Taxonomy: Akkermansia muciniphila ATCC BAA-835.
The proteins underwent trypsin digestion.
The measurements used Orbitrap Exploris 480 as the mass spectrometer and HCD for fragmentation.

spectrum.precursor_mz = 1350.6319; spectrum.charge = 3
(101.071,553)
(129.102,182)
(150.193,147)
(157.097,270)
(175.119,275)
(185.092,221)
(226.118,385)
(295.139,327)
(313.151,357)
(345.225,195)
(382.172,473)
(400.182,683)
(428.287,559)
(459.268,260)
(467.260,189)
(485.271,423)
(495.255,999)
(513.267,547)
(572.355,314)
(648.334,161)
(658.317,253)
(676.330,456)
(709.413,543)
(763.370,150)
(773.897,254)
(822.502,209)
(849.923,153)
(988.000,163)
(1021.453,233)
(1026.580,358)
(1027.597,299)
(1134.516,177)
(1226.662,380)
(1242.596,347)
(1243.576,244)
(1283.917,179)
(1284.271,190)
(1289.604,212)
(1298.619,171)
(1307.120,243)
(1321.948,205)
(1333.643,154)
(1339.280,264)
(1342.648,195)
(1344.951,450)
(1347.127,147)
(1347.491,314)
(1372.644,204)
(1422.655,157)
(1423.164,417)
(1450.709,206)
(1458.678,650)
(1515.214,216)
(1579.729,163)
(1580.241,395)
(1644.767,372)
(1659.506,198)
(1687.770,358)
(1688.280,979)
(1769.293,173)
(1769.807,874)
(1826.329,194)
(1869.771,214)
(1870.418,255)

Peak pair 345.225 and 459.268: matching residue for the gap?
Spacing 114.043 -> asparagine (N), residue mass 114.043.

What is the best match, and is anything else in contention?
SPQSLYSEEIATMEGGHEELYNQDDAEGFIHLNGLR
Estimated confidence: good, 90%
Runners-up: nothing close

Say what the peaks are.
b5-H2O (495.255) | y30^2+ M+1 (1688.280) | b4 (400.182) | y26^2+ (1458.678) | Imm-Q (101.071) | b5 (513.267) | y6 (709.413) | b4-H2O (382.172) | b6 (676.330) | p-NH3^3+ (1344.951) | a5 (485.271) | y25^2+ (1423.164) | y28^2+ M+1 (1580.241) | PQ internal (226.118) | y11 (1226.662) | y9 (1026.580) | y30^2+ (1687.770) | b3 (313.151) | y22^2+ (1242.596) | b3-H2O (295.139) | y5 (572.355) | y1 (175.119) | a2 (157.097) | y4 (459.268) | b6-H2O (658.317) | y23^2+ (1307.120) | b9 (1021.453) | b2 (185.092) | y27^2+ (1515.214) | b12-NH3 (1289.604) | y7 (822.502) | y24^2+ (1372.644) | y3 (345.225) | b10 (1134.516) | y31^2+ (1769.293) | y17^2+ (988.000) | y28^2+ (1579.729) | a6 (648.334) | y15^2+ (849.923) | b7 (763.370)

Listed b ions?
b2, b3, b4, b5, b6, b7, b9 and b10.

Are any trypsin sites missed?
No site was missed.

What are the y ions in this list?
y1, y3, y4, y5, y6, y7, y9, y11, y15, y17, y22, y23, y24, y25, y26, y27, y28, y30 and y31.